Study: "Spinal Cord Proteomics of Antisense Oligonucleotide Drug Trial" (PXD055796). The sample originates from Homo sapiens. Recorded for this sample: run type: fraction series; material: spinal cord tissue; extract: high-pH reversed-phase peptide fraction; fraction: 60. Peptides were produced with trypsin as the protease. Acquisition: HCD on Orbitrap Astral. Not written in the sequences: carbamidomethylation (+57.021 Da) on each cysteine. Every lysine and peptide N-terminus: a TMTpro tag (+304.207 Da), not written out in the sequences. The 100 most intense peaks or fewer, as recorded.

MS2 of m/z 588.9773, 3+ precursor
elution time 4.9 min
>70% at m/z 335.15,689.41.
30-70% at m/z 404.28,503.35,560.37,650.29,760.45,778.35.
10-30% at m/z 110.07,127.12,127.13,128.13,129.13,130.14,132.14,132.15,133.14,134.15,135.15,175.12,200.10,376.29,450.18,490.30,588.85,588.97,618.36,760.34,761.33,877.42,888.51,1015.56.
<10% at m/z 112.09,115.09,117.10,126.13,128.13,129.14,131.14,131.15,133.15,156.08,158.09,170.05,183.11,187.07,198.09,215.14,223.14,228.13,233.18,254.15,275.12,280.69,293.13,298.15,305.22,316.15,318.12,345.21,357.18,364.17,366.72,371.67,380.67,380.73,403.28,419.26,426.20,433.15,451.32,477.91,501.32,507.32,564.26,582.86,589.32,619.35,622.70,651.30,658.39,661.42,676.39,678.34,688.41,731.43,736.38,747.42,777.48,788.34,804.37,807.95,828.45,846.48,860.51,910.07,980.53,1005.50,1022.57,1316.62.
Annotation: 112.09 = imm(R-NH3) | 126.13 = reporter | 127.12 = reporter | 127.13 = reporter | 128.13 = reporter | 128.13 = reporter | 129.13 = reporter | 129.14 = reporter | 130.14 = reporter | 131.14 = reporter | 131.15 = reporter | 132.14 = reporter | 132.15 = reporter | 133.14 = reporter | 133.15 = reporter | 134.15 = reporter | 135.15 = reporter | 158.09 = y1-NH3 | 175.12 = y1 | 187.07 = internal GE | 200.10 = internal AQ | 228.13 = internal QV | 305.22 = cleaved tag | 316.15 = internal SLD | 318.12 = y2-NH3 | 335.15 = y2 | 357.18 = internal VGEA | 376.29 = a1 | 380.67 = y6-H2O 2+ | 404.28 = b1 | 433.15 = y3-NH3 | 450.18 = y3 | 503.35 = b2 | 560.37 = b3 | 650.29 = y5 | 651.30 = y5 13C | 661.42 = a4 | 689.41 = b4 | 760.34 = y6-H2O | 760.45 = b5 | 761.33 = y6-NH3 | 778.35 = y6 | 860.51 = a6 | 877.42 = y7 | 888.51 = b6
Match: VVGEAQVQSLDCR - 0.99
Modified residues: only the fixed ones; Chemical formula: C67[13C]7H126N20[15N]2O25S; Precursor error: -3.4 ppm; Matched intensity: 71%; Cleavages seen: 11 of 12; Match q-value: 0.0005; Protein match: Interferon regulatory factor 9 (IRF9, Q00978); Location: 230-242; Measured neutral mass: 1763.910 Da; Stretches of unproven order: S9-L10